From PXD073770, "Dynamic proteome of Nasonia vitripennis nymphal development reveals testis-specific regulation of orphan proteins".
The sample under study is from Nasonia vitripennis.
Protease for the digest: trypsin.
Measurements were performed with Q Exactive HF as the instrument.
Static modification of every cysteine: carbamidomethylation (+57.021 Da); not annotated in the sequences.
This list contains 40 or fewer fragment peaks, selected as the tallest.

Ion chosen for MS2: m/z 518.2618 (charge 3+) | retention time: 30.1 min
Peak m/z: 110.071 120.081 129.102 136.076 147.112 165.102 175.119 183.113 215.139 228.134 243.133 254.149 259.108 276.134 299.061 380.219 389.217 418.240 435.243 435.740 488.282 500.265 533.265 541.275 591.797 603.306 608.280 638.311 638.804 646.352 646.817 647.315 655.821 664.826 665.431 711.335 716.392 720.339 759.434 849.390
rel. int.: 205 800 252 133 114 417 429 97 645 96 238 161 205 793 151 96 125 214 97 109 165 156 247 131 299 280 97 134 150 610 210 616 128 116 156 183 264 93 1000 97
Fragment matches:
ion	m/z
y1	175.119
y4	488.282
y5	603.306
y6	716.392
y10^2+	541.275
y11^2+	591.797
y12^2+	655.821
y13^2+	720.339
b2	243.133
y12-H2O^2+	646.817
y12-NH3^2+	647.315
y13-H2O^2+	711.335
a2	215.139
immonium H	110.071
Sequence: LEQTGNGHIDEALR
Est. probability: 99%
Competing matches: none
Molecular formula: C64H105N21O24 | Calculated monoisotopic mass: 1551.7641 Da | Error: -0.4 ppm | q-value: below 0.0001 | Neutral mass: 1551.764 Da | Residues the ladder does not order: G5-H8, E11-L13